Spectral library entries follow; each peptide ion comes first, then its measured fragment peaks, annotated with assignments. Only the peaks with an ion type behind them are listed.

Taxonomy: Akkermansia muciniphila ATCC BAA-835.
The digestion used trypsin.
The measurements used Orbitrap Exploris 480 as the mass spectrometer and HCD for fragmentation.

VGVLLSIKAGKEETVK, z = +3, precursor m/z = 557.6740
102.055;18 imm E
129.102;100 a2
130.086;17 y1-NH3
147.113;38 y1
157.097;22 b2
256.166;35 b3
347.230;21 y3
595.343;48 y11 2+
651.884;76 y12 2+
708.427;73 y13 2+
757.971;27 y14 2+
786.475;98 y15 2+
790.438;17 y7
861.472;34 y8
989.560;24 y9
Reliability: high, 99%

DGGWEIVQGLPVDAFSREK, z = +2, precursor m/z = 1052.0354
120.081;8 imm F
129.102;13 y1-H2O
147.113;7 y1
159.091;13 imm W
185.165;14 internal IV-CO
213.160;22 internal IV
299.171;6 internal QGL
388.162;8 a4
416.154;13 b4
430.169;5 internal GGWE
517.203;7 a5
519.290;7 y4
527.190;10 b5-H2O
545.199;43 b5
640.270;6 b6-H2O
658.282;34 b6
666.357;7 y5
723.402;5 y13 2+
737.393;29 y6
757.351;17 b7
779.935;6 y14 2+
844.458;6 y15 2+
852.417;10 y7
885.414;6 b8
937.481;5 y16 2+
942.429;14 b9
994.518;12 y18 2+
1030.533;5 y9-H2O
1043.029;11 precursor-H2O 2+
1048.542;100 y9
1055.520;12 b10
1161.634;11 y10
1218.647;53 y11
1234.594;5 b12-NH3
1328.685;6 y12-H2O
1329.673;10 y12-NH3
1346.705;42 y12
1445.775;37 y13
1558.858;11 y14
Reliability: high, 99%

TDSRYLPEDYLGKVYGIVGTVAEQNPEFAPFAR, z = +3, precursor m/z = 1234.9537
175.119;24 y1
186.124;25 internal GK
490.276;48 y4
561.316;23 y5
708.378;23 y6
736.362;100 b6
810.913;14 b14-NH3 2+
819.417;50 b14 2+
934.484;64 y8
985.993;17 b17 2+
986.495;24 b17 2+ isotope
1035.523;28 b18 2+
1048.521;33 y9
1077.487;47 b9
1114.569;15 b20 2+
1155.596;18 b21-NH3 2+
1176.582;31 y10
1229.281;35 precursor-NH3 3+
1240.571;18 b10
1305.633;25 y11
1353.635;42 b11
1376.673;54 y12
1377.670;54 y12 isotope
1410.661;23 b12
1475.738;16 y13
1633.819;31 y15
1732.886;16 y16
Reliability: high, 99%

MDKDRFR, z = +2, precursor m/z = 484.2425
104.053;11 imm M
112.087;4 imm R-NH3
175.119;18 y1
305.159;4 y2-NH3
322.185;6 y2
352.200;4 y5-H2O 2+
352.696;11 y5-NH3 2+
361.209;100 y5 2+
410.208;8 y6-NH3 2+
418.721;8 y6 2+
475.237;20 precursor-H2O 2+
475.731;35 precursor-NH3 2+
478.289;10 y3
490.196;6 b4
576.291;11 y4-NH3
704.381;12 y5-NH3
793.362;4 b6
819.409;10 y6-NH3
Reliability: high, 99%

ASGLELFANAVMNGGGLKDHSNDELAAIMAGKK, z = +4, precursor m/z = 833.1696
104.053;9 imm M
120.081;26 imm F
129.102;21 y1-H2O
131.081;17 a2
143.118;23 internal GL-CO
159.077;16 b2
171.113;14 internal GL
186.087;14 internal AN
186.123;9 internal GK
198.087;49 b3-H2O
215.139;13 internal LE-CO
216.098;19 b3
243.134;19 internal LE
257.125;16 internal ANA
258.145;9 internal SGL
285.155;9 internal NAV
300.155;17 internal GLE
301.187;50 a4
329.182;22 b4
333.155;12 internal FAN
387.187;14 internal SGLE
403.267;10 y4
404.192;18 internal FANA
430.230;14 a5
440.213;14 b5-H2O
458.226;33 b5
534.308;18 y5
543.315;12 a6
553.298;10 b6-H2O
571.310;21 b6
647.398;12 y6
718.421;20 y7
753.042;13 y22 3+
786.067;12 y23 3+
789.467;26 y8
809.745;12 y24 3+
847.759;26 y25 3+
871.438;56 y26 3+
902.554;12 y9
920.461;70 y27 3+
958.157;37 y28 3+
974.495;11 b10
977.998;12 y19 2+
1001.172;31 y29 3+
1006.516;35 y20 2+
1031.593;12 y10
1055.027;13 y21-NH3 2+
1063.542;59 y21 2+
1120.554;20 y22-NH3 2+
1129.062;100 y22 2+
1170.084;12 y23-NH3 2+
1178.593;41 y23 2+
1214.109;21 y24 2+
1271.138;21 y25 2+
1306.656;18 y26 2+
Reliability: high, 99%